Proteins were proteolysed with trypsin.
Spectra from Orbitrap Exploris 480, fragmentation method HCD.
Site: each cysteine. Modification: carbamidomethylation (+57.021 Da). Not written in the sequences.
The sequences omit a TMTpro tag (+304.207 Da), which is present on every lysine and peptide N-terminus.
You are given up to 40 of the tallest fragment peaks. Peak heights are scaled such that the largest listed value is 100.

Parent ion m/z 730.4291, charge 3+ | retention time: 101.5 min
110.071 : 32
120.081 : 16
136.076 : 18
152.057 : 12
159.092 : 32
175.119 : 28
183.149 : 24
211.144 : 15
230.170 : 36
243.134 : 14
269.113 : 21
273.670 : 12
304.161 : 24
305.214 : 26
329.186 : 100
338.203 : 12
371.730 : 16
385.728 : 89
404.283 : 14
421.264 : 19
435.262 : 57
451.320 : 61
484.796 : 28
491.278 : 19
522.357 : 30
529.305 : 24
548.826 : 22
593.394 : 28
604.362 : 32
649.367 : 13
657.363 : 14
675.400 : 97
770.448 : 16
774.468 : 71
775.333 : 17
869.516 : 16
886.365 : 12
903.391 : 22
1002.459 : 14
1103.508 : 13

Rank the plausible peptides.
#1 SHQLVVQLMQQAAK: almost certain, 99%

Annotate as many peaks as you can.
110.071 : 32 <H immonium>
120.081 : 16 <unknown>
136.076 : 18 <unknown>
152.057 : 12 <unknown>
159.092 : 32 <unknown>
175.119 : 28 <unknown>
183.149 : 24 <unknown>
211.144 : 15 <unknown>
230.170 : 36 <unknown>
243.134 : 14 <unknown>
269.113 : 21 <unknown>
273.670 : 12 <unknown>
304.161 : 24 <unknown>
305.214 : 26 <tag ion>
329.186 : 100 <b3^2>
338.203 : 12 <unknown>
371.730 : 16 <unknown>
385.728 : 89 <b4^2>
404.283 : 14 <unknown>
421.264 : 19 <unknown>
435.262 : 57 <b5^2>
451.320 : 61 <y1>
484.796 : 28 <b6^2>
491.278 : 19 <unknown>
522.357 : 30 <y2>
529.305 : 24 <b2>
548.826 : 22 <b7^2>
593.394 : 28 <y3>
604.362 : 32 <unknown>
649.367 : 13 <unknown>
657.363 : 14 <b3>
675.400 : 97 <unknown>
770.448 : 16 <b4>
774.468 : 71 <unknown>
775.333 : 17 <unknown>
869.516 : 16 <b5>
886.365 : 12 <unknown>
903.391 : 22 <unknown>
1002.459 : 14 <unknown>
1103.508 : 13 <unknown>
Likely also present: GEIAVLEATVQNNQDER (3+), giving 175.119 is y1, 304.161 is y2, 491.278 is b2, 604.362 is b3, 675.400 is b4, 774.468 is b5, 775.333 is y6, 903.391 is y7, 1002.459 is y8, 1103.508 is y9